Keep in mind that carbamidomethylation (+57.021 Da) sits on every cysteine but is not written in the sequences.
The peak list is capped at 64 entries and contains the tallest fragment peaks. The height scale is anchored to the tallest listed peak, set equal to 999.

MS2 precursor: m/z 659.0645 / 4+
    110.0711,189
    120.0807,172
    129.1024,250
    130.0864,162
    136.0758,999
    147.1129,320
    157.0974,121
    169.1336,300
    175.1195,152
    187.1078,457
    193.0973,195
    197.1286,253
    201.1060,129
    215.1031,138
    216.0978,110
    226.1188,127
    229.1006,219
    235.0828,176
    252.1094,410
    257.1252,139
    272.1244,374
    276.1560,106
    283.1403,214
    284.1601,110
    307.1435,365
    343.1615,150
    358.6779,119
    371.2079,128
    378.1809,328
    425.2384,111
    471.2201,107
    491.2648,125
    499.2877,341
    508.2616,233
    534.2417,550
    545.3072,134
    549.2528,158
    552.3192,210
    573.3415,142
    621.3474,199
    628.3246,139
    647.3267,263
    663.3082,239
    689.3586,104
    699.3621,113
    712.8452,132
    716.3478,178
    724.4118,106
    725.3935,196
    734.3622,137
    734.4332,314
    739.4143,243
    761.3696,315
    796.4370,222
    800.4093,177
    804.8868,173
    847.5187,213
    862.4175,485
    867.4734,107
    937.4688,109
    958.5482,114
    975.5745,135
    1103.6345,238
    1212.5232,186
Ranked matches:
1) NHPGQISAGYSPVIDCHTAHIACK | almost certain, 99%
Modified residues: only the fixed ones; Calculated mass: 2632.2275 Da; Protein: Elongation factor 1-alpha 2 (EEF1A2, Q05639); Position in protein: 348-371; Observed mass: 2632.229 Da; Stretches of unproven order: N1-H2, P3-Q5, A8-G9
Fragment assignments: immonium Y at 136.08, b5+ at 534.24, b9+ at 862.42, b2+ at 252.11, y2+ at 307.14, y3+ at 378.18, y1+ at 147.11, y13++ at 761.37, int. PV-CO at 169.13, b6+ at 647.33, int. PV at 197.13, y1-H2O+ at 129.10, y11++ at 663.31, int. PGQ at 283.14, immonium H at 110.07, y10+ at 1212.52, b7-H2O+ at 716.35, y7+ at 800.41, b2-NH3+ at 235.08, y14++ at 804.89, y1-NH3+ at 130.09, y9++ at 549.25, y5+ at 628.32, b7+ at 734.36, y12++ at 712.85, y4+ at 491.26, b7-H2O++ at 358.68, y6+ at 699.36, int. PVID at 425.24, int. SPV at 284.16, int. SAG at 216.10, y8+ at 937.47

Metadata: Organism of origin: Homo sapiens. Experimental condition: clinical group: histologically normal; time: adult; material: frontal cortex; extract: basic reversed-phase peptide fractionation; method: basic reversed-phase fractionation, LTQ Orbitrap Elite; fraction: 09. Fragmentation type: HCD.